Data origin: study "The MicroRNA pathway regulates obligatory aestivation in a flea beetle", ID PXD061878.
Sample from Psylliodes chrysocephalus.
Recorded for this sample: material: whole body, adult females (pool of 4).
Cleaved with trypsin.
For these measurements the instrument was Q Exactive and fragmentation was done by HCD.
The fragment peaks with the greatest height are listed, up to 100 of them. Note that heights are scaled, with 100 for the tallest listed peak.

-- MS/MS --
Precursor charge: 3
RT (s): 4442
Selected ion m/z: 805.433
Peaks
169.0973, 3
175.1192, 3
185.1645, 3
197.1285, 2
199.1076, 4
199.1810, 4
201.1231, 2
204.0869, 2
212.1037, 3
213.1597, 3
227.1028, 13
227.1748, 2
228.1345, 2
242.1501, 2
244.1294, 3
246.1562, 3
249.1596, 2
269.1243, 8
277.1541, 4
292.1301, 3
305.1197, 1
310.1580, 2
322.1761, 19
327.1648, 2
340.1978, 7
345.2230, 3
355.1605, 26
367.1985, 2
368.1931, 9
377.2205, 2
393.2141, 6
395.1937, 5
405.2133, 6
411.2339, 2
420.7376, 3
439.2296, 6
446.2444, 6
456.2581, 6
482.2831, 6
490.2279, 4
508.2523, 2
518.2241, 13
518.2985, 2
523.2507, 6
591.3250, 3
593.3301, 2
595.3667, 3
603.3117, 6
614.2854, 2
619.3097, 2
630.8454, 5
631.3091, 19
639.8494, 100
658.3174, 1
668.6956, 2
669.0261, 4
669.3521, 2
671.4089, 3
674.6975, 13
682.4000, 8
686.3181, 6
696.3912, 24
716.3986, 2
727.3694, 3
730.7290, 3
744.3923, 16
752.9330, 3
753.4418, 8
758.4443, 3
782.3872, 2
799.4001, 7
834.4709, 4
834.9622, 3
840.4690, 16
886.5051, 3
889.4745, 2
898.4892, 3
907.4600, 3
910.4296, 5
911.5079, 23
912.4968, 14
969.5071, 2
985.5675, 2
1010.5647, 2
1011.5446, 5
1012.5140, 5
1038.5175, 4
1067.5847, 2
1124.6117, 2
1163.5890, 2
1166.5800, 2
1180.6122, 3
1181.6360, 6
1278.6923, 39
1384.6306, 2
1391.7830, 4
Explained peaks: 169.0973: int(PA), 175.1192: y1, 197.1285: a2, 199.1076: int(PE-28), 199.1810: int(II-28), 201.1231: int(SL), 212.1037: int(PGG), 227.1028: int(PE), 227.1748: int(II), 228.1345: int(GVA), 246.1562: y2, 249.1596: int(YI-28), 269.1243: int(PGGG), 277.1541: int(YI), 292.1301: int(QY), 322.1761: b3, 345.2230: y3, 355.1605: int(PEQ), 368.1931: int(PGGGV), 377.2205: y7(2+), 393.2141: b4, 395.1937: int(PAPE), 405.2133: int(QYI), 420.7376: y8(2+), 439.2296: int(PGGGVA), 456.2581: y9(2+), 482.2831: y4, 518.2241: int(PEQY), 518.2985: int(QYII), 523.2507: int(PAPEQ), 591.3250: y13(2+), 595.3667: y5, 619.3097: b6, 630.8454: y14-18(2+), 631.3091: int(PEQYI), 639.8494: y14(2+), 682.4000: y6, 686.3181: int(PAPEQY), 696.3912: y15(2+), 730.7290: y22(3+), 744.3923: int(PEQYII), 752.9330: y16(2+), 753.4418: y7, 834.4709: y17(2+), 840.4690: y8, 898.4892: y18(2+), 910.4296: b8, 911.5079: y9, 1010.5647: y10, 1011.5446: y20(2+), 1067.5847: y11, 1124.6117: y12, 1181.6360: y13, 1278.6923: y14, 1391.7830: y15
Best hit: [Gln->pyro-Glu]-QLPAPEQYIIPGGGVASASLHVAR (99%)
Modifications: cyclisation to pyroglutamate on the N-terminus
Explained intensity: 78%
Cleavages seen: 21 of 23
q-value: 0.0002
Protein: Corrinoid adenosyltransferase MMAB (PSYICH_LOCUS1513, A0A9P0CIX7)
Organism: Psylliodes chrysocephalus